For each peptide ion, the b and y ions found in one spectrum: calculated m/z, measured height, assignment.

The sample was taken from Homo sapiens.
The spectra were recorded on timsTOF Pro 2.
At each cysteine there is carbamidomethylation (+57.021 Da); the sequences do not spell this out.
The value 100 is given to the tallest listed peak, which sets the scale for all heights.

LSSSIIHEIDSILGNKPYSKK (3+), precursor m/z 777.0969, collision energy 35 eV
275.2078	44	y2
488.2715	42	b5
517.8033	90	y9^2
591.8037	60	b11^2
601.3555	44	b6
622.3559	53	y5
731.9169	70	y13^2
733.3985	72	b14^2
790.4199	60	b15^2
796.4381	62	y14^2
864.4938	19	y7
864.9676	55	y15^2
921.5096	27	y16^2
921.5153	64	y8
978.0516	87	y17^2
980.5411	13	b9
1021.5677	100	y18^2
1034.5994	38	y9
1065.0837	77	y19^2
1092.0890	57	b20^2
1108.5997	48	y20^2
1182.6001	36	b11
1295.6842	42	b12
1349.7423	27	y12

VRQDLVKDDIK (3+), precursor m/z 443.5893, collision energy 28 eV
260.1969	27	y2
375.2238	47	y3
384.2354	63	b3
477.7720	52	b8^2
490.2508	56	y4
499.2623	93	b4
535.2855	100	b9^2
591.8275	82	b10^2
612.3464	60	b5
615.3461	39	y10^2
618.3457	62	y5
711.4148	69	b6
717.4141	41	y6
839.5098	39	b7
954.5367	30	b8

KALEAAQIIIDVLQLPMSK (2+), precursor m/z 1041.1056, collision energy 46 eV
462.2381	100	y4
513.3031	15	b5
575.3221	25	y5
584.3402	32	b6
816.4648	12	y7
825.4829	20	b8
938.5670	13	b9
1030.5602	27	y9
1143.6442	17	y10
1256.7283	16	y11
1506.8890	23	b14
1619.9730	11	b15

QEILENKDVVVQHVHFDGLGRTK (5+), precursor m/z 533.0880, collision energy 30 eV
316.1979	63	y6^2
461.2831	100	y4
515.7751	47	y9^2
613.3192	41	b5
631.3886	47	y6
633.8387	57	y11^2
634.3483	58	b11^2
697.8680	41	y12^2
698.3776	41	b12^2
727.3621	28	b6
746.4155	83	y7
747.4022	39	y13^2
796.9364	50	y14^2
846.4706	4	y15^2
893.4839	13	y8
903.9841	22	y16^2
1030.5428	26	y9
1266.6702	28	y11

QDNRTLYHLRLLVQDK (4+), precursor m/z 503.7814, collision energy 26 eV
390.1983	42	y3
489.2668	39	y4
561.3431	53	y9^2
642.8748	100	y10^2
699.4168	76	y11^2

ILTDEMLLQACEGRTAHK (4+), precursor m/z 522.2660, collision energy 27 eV
443.2500	25	b4
456.2565	40	y4
515.2484	100	y9^2
572.2926	63	b5
579.2776	38	y10^2
612.3576	14	y5
635.8197	62	y11^2
669.3791	29	y6
692.3617	46	y12^2
703.3331	66	b6
798.4217	29	y7
815.9000	39	b14^2
816.4172	36	b7
822.4033	63	y14^2
958.4523	47	y8
1029.4894	24	y9

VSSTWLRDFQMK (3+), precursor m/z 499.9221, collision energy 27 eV
406.2119	56	y3
469.2498	62	y7^2
553.2803	36	y4
562.2895	42	y8^2
612.8134	63	y9^2
656.3293	100	y10^2
668.3073	35	y5
699.8453	54	y11^2
824.4083	18	y6

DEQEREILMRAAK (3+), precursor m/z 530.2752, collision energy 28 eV
245.0768	44	b2
289.1870	74	y3
373.1354	32	b3
394.1645	47	b6^2
445.2881	79	y4
450.7065	59	b7^2
544.3239	76	y9^2
576.3286	89	y5
608.8452	52	y10^2
658.2791	10	b5
672.8745	100	y11^2
686.3379	56	b11^2
689.4127	81	y6
721.8564	51	b12^2
737.3958	55	y12^2
787.3217	44	b6
802.4968	50	y7
900.4058	21	b7
931.5394	40	y8
1013.4898	17	b8

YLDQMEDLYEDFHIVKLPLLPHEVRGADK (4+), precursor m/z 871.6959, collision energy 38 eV
277.1547	51	b2
392.1816	76	b3
456.2383	85	y8^2
504.7647	44	y9^2
520.2402	68	b4
651.2807	48	b5
666.3751	67	y12^2
722.9172	83	y13^2
774.4105	100	y7
780.3232	47	b6
786.9647	22	y14^2
850.3509	44	b13^2
893.0409	68	y16^2
1008.4343	31	b8
1008.5221	35	y9
1121.6062	36	y10
1238.6710	59	y21^2

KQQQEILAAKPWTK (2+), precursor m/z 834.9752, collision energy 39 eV
434.2398	100	y3
513.2780	71	b4
531.2925	26	y4
642.3206	9	b5
659.3875	62	y5
730.4246	86	y6
755.4046	76	b6
801.4617	89	y7
868.4887	99	b7
939.5258	52	b8
1010.5629	66	b9
1027.6299	84	y9
1138.6578	57	b10
1156.6725	70	y10